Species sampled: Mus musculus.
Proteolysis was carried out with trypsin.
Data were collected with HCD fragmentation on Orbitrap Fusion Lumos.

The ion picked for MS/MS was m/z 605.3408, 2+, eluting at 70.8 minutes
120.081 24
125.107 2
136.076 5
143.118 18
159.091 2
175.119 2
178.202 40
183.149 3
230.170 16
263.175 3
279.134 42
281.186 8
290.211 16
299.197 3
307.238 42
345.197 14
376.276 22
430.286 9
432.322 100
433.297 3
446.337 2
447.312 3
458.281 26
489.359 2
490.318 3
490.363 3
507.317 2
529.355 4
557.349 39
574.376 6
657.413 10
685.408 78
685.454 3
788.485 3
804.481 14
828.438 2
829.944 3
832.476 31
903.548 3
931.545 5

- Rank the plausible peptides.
  [+229.1629]-DIVQFVPY
How sure: confident, 98%

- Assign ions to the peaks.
  F immonium = 120.081, Y immonium = 136.076, whole tag = 230.170, y2 = 279.134, b1 = 345.197, a2 = 430.286, b2 = 458.281, a3 = 529.355, b3 = 557.349, a4 = 657.413, b4 = 685.408, a5 = 804.481, b5 = 832.476, a6 = 903.548, b6 = 931.545

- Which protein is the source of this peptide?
  Copine-1 (Cpne1, Q8C166), residues 478 to 485.